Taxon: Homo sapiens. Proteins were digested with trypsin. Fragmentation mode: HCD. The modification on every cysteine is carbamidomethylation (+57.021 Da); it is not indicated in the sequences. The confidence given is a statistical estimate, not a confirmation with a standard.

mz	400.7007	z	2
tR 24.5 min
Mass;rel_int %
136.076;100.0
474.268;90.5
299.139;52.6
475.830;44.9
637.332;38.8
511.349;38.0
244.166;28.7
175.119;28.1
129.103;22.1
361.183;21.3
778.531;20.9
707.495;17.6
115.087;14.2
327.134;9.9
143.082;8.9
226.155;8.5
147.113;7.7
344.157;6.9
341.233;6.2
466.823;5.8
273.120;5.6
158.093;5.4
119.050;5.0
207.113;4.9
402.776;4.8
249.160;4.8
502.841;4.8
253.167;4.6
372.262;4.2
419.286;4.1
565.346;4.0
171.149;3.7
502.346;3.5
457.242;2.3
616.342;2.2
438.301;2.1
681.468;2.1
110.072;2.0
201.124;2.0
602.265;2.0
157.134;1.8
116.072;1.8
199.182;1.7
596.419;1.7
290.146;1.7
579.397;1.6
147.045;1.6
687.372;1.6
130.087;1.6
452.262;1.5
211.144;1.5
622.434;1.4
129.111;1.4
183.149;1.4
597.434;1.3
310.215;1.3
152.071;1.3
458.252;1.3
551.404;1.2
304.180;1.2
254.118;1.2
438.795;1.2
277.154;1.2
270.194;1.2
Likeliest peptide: YYIADR
Estimated probability: 80%
Not ruled out: YYLADR (15%)
Mass alone cannot separate the I and L versions.
Matched peaks, assuming the first: immonium Y (136.076) | y4 (474.268) | a2 (299.139) | y5 (637.332) | y1 (175.119) | y3 (361.183) | b2 (327.134) | y3-NH3 (344.157) | y2-NH3 (273.120) | y1-NH3 (158.093) | internal-YI-CO (249.160) | y4-NH3 (457.242) | y2 (290.146) | internal-YI (277.154)